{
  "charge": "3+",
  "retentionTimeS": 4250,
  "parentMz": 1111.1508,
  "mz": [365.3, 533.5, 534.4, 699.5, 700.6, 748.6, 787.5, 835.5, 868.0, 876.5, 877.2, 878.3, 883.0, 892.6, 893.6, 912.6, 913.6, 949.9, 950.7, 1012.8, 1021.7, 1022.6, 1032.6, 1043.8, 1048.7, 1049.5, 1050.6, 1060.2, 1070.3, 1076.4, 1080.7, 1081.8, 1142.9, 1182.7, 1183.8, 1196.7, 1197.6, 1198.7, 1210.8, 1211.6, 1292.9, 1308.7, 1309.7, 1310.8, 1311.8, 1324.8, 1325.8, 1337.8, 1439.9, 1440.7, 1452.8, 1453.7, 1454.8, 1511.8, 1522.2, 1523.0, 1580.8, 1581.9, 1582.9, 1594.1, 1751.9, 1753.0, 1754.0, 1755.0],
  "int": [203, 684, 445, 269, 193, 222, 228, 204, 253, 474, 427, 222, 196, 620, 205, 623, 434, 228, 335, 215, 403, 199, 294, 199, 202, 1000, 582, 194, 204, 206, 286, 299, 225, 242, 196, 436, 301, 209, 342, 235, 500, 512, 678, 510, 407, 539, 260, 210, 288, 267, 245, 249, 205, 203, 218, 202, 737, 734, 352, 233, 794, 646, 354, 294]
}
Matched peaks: 365.3: y3 +AFK; 533.5: y5 +PA; 748.6: y7 +SQ; 835.5: y8 +S; 892.6: y9 +G; 1021.7: y10 +E; 1751.9: y16; 876.5: y16++; 1337.8: y23++; 787.5: b6; 950.7: b7 +Y; 1049.5: b8 +V; 1196.7: b9 +F; 1324.8: b10 +Q; 1452.8: b11 +Q; 883.0: b14++ +QPS; 1076.4: b17++ +QEE; 1292.9: b21++; 1182.7: y21-H2O++; 1032.6: b8-NH3; 1439.9: y13 or b24-H2O++; 1580.8: b12 or y26++; 893.6: y9 iso1; 1022.6: y10 iso1; 1050.6: b8 iso1; 1197.6: b9 iso1; 1325.8: b10 iso1; 1453.7: b11 iso1; 1753.0: y16 iso1
Peptide call: GNHYWEYVFQQQPSQEEC[+57.0215]EGSSQPAAFK
Conf.: near certain, 99%
Also possible: -
Modifications: carbamidomethylation on C18 | Formula: C147H203N39O49S | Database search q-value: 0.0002 | Protein match: Uncharacterized protein (JEQ12_003274, A0A6P7EIG0) | Residues: 269-296 | Order not fixed by the main ion series: G1-W5, P13-S14, Q15-E17, S22-Q23, P24-A25, A26-K28

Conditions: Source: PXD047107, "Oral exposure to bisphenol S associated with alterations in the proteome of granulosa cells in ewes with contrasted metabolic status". Organism of origin: Ovis aries. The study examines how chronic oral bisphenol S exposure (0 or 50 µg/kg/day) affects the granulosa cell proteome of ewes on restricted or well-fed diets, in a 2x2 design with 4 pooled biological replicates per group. Recorded for this sample: strain: Ile-de-France; material: granulosa cells from preovulatory follicles; fraction: gel band 1. Proteins were digested with trypsin. What were the spectra measured on? LTQ Orbitrap Velos. Fragment m/z values are accurate only to about 0.5.